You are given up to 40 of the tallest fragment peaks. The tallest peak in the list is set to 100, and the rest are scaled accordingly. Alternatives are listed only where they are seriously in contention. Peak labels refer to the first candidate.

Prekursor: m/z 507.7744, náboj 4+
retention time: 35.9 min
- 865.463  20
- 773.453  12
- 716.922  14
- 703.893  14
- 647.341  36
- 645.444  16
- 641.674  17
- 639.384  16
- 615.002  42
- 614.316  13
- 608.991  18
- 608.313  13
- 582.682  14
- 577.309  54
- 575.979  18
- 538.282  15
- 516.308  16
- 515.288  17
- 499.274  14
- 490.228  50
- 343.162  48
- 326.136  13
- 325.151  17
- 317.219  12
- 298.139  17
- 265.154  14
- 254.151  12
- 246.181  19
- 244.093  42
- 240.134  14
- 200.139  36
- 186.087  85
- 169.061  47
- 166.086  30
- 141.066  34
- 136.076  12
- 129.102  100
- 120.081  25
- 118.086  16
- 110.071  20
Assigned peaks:
| m/z | ion |
|---|---|
| 118.086 | y1 +V |
| 246.181 | y2 +K |
| 317.219 | y3 +A |
| 516.308 | y9++ |
| 639.384 | y11++ +FV |
| 703.893 | y12++ +E |
| 515.288 | y13+++ +H |
| 865.463 | y15++ +GE |
| 577.309 | y15+++ |
| 615.002 | y16+++ +L |
| 186.087 | b2 +AN |
| 169.061 | b2-NH3 |
| 200.139 | internal AK |
| 110.071 | immonium H |
| 120.081 | immonium F |
Assignment: ANLGEHEFVEEKTKVAKV
Conf.: 99%
Other contenders: none
Modified residues: none | Chemical formula: C90H146N24O29 | Monoisotopic mass: 2027.0688 Da | Error: -0.1 ppm | Cleavages seen: 9 of 17 | From protein: SUMO-activating enzyme subunit 1 (SAE1, Q9UBE0) | Taxon: Homo sapiens | Neutral mass: 2027.068 Da | Order taken from the database: A1-N2, G4-E5, F8-V9, E10-V15

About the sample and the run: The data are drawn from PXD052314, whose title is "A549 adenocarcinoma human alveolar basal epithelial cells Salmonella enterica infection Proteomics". Species listed for the study: Escherichia coli and Homo sapiens. A549 cells infected with Salmonella enterica; MAPP proteasome-peptide isolation, proteasome pull-down and whole-cell extract; trypsin digestion for shotgun; label-free LC-MS/MS on Orbitrap Exploris 480. Sample details: strain: A549; material: cells. Digestion enzyme: none used. The peptide ions were fragmented by HCD; the mass spectrometer was Orbitrap Exploris 480.